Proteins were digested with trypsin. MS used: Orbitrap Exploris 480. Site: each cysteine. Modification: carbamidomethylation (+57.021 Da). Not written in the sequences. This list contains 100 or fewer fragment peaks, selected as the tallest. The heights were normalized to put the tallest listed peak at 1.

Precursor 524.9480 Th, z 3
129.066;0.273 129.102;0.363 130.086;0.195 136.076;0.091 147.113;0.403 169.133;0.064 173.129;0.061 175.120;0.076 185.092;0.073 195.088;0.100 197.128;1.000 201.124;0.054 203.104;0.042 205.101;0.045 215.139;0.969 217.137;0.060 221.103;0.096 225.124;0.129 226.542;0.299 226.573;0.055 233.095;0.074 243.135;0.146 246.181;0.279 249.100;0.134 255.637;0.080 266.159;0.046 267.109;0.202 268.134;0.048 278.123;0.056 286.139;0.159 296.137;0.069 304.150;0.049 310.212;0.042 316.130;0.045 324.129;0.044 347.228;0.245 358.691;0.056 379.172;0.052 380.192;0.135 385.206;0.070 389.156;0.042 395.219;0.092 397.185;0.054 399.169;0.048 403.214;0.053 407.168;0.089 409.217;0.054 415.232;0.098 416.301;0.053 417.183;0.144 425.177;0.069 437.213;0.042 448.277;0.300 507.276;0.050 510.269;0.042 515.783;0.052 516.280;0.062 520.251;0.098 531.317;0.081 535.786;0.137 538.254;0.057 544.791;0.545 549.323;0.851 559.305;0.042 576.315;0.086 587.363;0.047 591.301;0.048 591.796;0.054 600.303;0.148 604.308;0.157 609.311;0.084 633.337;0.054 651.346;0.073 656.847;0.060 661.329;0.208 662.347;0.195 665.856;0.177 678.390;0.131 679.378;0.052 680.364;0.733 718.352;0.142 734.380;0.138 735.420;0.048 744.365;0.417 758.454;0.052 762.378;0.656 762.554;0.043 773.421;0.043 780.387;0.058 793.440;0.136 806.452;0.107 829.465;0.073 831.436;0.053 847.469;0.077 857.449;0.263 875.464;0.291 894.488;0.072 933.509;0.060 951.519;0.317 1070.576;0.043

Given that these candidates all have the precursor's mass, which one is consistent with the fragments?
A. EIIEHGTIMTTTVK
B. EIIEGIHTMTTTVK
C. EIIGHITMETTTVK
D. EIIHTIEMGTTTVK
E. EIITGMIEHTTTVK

A. Ion types: b and y; matched: 14 for A, 11 for B, 8 for C, 8 for D and 8 for E.

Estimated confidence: firm
Identified fragments: 215.14 is a2, 549.32 is y5, 680.36 is y6, 762.38 is b7-H2O, 544.79 is y10 2+, 147.11 is y1, 129.10 is y1-H2O, 951.52 is y9, 448.28 is y4, 875.46 is b8-H2O, 246.18 is y2, 347.23 is y3, 661.33 is b6-H2O, 267.11 is int EH, 130.09 is y1-NH3, 662.35 is y6-H2O, 665.86 is y12 2+, 286.14 is int TTT-H2O, 604.31 is b5-H2O, 600.30 is y11-H2O 2+, 243.14 is b2, 535.79 is y10-H2O 2+, 793.44 is y7, 380.19 is int IEH, 249.10 is int EH-H2O, 225.12 is b2-H2O, 195.09 is int HG, 609.31 is y11 2+, 531.32 is y5-H2O, 233.10 is int MT, 185.09 is int TT-H2O, 894.49 is y8, 296.14 is int HGT, 425.18 is int EHGT, 173.13 is int TV-CO, 656.85 is y12-H2O 2+, 933.51 is y9-H2O, 780.39 is b7, 278.12 is int HGT-H2O, 201.12 is int TV, 409.22 is int HGTI, 304.15 is int TTT, 266.16 is y5-H2O 2+, 205.10 is int MT-CO, 324.13 is int EHG, 1070.58 is y10-H2O, 437.21 is int IEHG, 203.10 is int TT